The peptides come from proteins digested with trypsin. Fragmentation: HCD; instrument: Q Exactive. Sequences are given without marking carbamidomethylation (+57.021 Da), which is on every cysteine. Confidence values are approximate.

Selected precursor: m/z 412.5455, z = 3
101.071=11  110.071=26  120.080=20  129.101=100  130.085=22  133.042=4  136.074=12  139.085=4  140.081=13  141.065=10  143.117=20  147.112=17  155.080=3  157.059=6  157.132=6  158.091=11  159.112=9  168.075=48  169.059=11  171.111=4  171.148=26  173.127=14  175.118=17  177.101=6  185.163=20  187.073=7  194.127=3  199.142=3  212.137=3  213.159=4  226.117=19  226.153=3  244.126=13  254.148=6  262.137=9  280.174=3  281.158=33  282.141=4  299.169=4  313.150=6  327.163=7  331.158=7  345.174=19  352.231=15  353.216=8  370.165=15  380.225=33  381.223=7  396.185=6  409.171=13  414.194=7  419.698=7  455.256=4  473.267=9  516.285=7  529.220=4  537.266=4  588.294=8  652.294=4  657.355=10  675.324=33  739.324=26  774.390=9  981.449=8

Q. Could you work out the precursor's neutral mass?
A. Computed: 1234.615 Da. Method: (m/z − 1.00728) × 3.

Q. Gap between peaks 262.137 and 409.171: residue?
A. With a residue mass of 147.035, methionine (M) with oxidation matches the gap of 147.034.

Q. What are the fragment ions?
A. y1 = 147.112; y2 = 262.137; y3 = 409.171; y4 = 537.266; y5 = 652.294; y6 = 739.324; y6++ = 370.165; y7++ = 419.698; b3 = 299.169; y1-H2O = 129.101; y1-NH3 = 130.085; y2-H2O = 244.126; y3-CH4SO = 345.174; y4-CH4SO = 473.267; y5-CH4SO = 588.294; y6-CH4SO = 675.324; y7-CH4SO = 774.390; b2-H2O = 168.075; b2-NH3 = 169.059; b3-H2O = 281.158; b3-NH3 = 282.141; b4-H2O = 380.225; a1 = 101.071; a2 = 158.091; internal SDK-H2O = 313.150; internal SDK = 331.158

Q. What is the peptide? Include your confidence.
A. QGLVVSDKM(+15.99)DK
Match probability: 99%

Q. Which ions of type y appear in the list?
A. y1, y2, y3, y4, y5, y6 and y7.

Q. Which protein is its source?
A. Small ribosomal subunit protein uS17 (rpsQ, Q9L0D1), residues 21 to 31.